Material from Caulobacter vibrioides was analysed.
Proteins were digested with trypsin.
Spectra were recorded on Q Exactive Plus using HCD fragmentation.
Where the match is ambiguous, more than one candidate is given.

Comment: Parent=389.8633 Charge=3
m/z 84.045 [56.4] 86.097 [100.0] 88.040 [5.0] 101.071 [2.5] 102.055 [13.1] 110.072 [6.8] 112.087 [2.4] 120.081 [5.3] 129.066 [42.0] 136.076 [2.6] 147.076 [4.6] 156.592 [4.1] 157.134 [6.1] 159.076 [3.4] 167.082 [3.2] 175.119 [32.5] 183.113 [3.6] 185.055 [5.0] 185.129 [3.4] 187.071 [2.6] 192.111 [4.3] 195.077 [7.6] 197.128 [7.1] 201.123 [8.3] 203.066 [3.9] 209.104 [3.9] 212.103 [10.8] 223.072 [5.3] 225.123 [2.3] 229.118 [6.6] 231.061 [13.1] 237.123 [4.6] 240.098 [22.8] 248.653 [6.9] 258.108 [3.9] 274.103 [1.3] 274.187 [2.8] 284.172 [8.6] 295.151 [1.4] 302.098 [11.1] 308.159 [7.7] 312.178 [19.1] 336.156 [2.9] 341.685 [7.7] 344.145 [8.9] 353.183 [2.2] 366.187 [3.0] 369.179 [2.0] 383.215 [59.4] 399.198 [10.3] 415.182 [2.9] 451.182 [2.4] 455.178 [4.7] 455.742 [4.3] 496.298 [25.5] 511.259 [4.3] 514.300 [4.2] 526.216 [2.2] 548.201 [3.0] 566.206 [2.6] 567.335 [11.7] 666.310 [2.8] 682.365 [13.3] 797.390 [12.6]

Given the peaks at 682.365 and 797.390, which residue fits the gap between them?
Here the gap is 115.025, a match for aspartate (D) with its residue mass of 115.027.

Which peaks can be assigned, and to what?
- 175.119: y1 +R
- 312.178: y2 +H
- 156.592: y2(2+)
- 383.215: y3 +A
- 192.111: y3(2+)
- 496.298: y4 +L
- 248.653: y4(2+)
- 567.335: y5 +A
- 284.172: y5(2+)
- 682.365: y6 +D
- 341.685: y6(2+)
- 797.390: y7 +D
- 399.198: y7(2+)
- 455.742: y8(2+) +L
- 258.108: b2 +EQ
- 295.151: y2-NH3
- 366.187: y3-NH3
- 511.259: y9-NH3(2+)
- 240.098: b2-H2O
- 353.183: b3-H2O
- 102.055: a1
- 157.134: int. AL-CO
- 159.076: int. DA-CO
- 185.129: int. AL
- 187.071: int. DA
- 201.123: int. LD-CO
- 203.066: int. DD-CO
- 209.104: int. AH
- 229.118: int. LD
- 231.061: int. DD
- 302.098: int. DDA
- 344.145: int. LDD
- 415.182: int. LDDA
- 84.045: Imm-E-H2O
- 86.097: Imm-L/I
- 88.040: Imm-D
- 101.071: Imm-Q
- 110.072: Imm-H
- 112.087: Imm-R-NH3

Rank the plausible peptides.
1. EQLDDALAHR 99%

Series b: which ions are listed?
b2.